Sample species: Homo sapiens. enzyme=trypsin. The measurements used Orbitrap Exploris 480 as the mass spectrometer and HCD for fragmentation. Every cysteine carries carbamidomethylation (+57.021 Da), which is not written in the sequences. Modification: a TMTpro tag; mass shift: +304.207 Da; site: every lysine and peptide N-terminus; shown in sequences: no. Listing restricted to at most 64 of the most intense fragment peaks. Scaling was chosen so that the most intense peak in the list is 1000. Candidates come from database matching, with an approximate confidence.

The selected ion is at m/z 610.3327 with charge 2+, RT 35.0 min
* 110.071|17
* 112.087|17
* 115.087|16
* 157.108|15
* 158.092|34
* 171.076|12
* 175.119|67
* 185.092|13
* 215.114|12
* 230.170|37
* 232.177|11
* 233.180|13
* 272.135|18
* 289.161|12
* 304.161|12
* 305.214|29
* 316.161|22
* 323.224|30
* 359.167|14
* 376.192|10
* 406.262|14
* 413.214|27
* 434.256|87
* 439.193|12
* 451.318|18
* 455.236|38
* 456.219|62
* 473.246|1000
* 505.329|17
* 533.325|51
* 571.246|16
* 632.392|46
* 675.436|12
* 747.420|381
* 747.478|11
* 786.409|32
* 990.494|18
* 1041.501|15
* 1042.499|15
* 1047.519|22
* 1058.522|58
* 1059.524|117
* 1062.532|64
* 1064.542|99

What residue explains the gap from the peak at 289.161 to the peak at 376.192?
Measured gap 87.031 versus residue mass 87.032: a match to serine (S).

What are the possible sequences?
EVVDPSGGR
Chance of being right: 99%

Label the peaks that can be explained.
imm R-NH3 = 112.087; y1-H2O = 157.108; y1-NH3 = 158.092; y1 = 175.119; int. PS = 185.092; y2-NH3 = 215.114; y3-NH3 = 272.135; y3 = 289.161; cleaved tag = 305.214; y4-NH3 = 359.167; y4 = 376.192; a1 = 406.262; b1 = 434.256; y5-H2O = 455.236; y5-NH3 = 456.219; y5 = 473.246; a2 = 505.329; b2 = 533.325; y6-NH3 = 571.246; b3 = 632.392; b4 = 747.420; y8 = 786.409

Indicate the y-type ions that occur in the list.
y1, y3, y4, y5 and y8.

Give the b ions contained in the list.
b1, b2, b3 and b4.

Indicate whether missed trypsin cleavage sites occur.
It has none.

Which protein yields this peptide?
WAS protein family homolog 2 (WASH2P, Q6VEQ5), residues 354 to 362; the same sequence is also encoded elsewhere (other genes: 1).